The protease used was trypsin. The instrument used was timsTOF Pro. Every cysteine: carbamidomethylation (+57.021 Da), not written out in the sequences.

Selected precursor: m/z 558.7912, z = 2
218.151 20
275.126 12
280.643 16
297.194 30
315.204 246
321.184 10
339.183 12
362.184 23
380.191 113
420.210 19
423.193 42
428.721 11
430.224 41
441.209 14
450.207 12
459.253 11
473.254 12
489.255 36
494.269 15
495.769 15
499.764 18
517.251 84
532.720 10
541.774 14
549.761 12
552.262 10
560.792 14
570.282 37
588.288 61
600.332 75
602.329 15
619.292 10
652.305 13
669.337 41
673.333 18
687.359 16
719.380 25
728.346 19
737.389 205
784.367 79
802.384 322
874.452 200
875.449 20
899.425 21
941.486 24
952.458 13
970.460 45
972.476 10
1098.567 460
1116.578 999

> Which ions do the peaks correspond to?
218.151 y(2); 275.126 internal HH; 297.194 y(3)-H2O; 315.204 y(3); 362.184 b(3)-H2O; 380.191 b(3); 428.721 y(8)-H2O++; 430.224 y(4); 441.209 b(8)-H2O++; 489.255 a(4); 494.269 y(9)++; 517.251 b(4); 570.282 b(5)-H2O; 588.288 b(5); 600.332 y(6); 669.337 b(6)-H2O; 687.359 b(6); 719.380 y(7)-H2O; 737.389 y(7); 784.367 b(7)-H2O; 802.384 b(7); 874.452 y(8); 875.449 y(8) isotope; 899.425 b(8); 952.458 b(9)-H2O; 970.460 b(9); 1116.578 prec

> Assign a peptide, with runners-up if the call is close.
EIHHAVDPAK - 99%

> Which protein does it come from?
Integral membrane protein (CCNA_00352, A0A0H3C4C4), residues 121 to 130.

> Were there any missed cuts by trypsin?
Zero missed sites.